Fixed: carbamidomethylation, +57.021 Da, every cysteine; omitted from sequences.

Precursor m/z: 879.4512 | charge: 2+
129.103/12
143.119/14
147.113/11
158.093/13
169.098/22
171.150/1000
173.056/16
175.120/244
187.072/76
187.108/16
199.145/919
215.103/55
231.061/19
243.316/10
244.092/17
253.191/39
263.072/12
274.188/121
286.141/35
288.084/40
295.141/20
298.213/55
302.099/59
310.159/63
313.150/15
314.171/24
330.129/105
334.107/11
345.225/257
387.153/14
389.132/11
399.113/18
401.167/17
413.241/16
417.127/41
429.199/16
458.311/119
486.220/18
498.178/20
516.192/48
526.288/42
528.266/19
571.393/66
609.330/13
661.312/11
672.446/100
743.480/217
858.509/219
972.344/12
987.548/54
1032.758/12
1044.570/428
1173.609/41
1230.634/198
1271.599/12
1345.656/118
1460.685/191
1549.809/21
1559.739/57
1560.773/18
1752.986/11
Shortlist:
#1 VVVDDGEGEDATLLAVR - 0.99
Mods: none
Calculated monoisotopic mass: 1756.8843 Da
Error: +2.0 ppm
Matched intensity: 89%
Bonds covered: 15 of 16
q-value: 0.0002
Source protein: RanBD1 domain-containing protein (SMACR_01674, A0A8S9A463)
Position in protein: 352-368
Fragment annotation: 175.120 is y1, 274.188 is y2, 345.225 is y3, 458.311 is y4, 571.393 is y5, 672.446 is y6, 743.480 is y7, 858.509 is y8, 987.548 is y9, 1044.570 is y10, 1173.609 is y11, 1230.634 is y12, 1345.656 is y13, 1460.685 is y14, 199.145 is b2, 298.213 is b3, 413.241 is b4, 528.266 is b5, 158.093 is y1-NH3, 171.150 is a2, 173.056 is int DG, 187.072 is int GE, 187.108 is int VD-CO, 215.103 is int VD, 231.061 is int DD, 244.092 is int GEG, 288.084 is int DDG, 302.099 is int DGE, 314.171 is int VVD, 330.129 is int VDD, 387.153 is int VDDG, 417.127 is int DDGE, 429.199 is int VVDD

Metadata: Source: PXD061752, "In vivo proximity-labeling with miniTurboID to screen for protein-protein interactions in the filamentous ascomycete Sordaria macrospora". In terms of species, the sample is from Sordaria macrospora. Mycelium grown 3 days in BMM, biotin pulse; lysis, Strep-Tactin affinity capture of biotinylated proteins, SDS-PAGE, in-gel trypsin digestion, C18 StageTips; nanoLC C18 on Q Exactive HF, data-dependent top10 HCD; MaxQuant LFQ. Sample conditions: material: mycelium, biotin affinity-enriched proteins; medium: Biomalt maize medium. The protein sample was treated with trypsin for digestion. Tandem mass spectra were obtained on Q Exactive HF. Processing: isotope clusters collapsed and converted to charge 1; other peaks left as measured.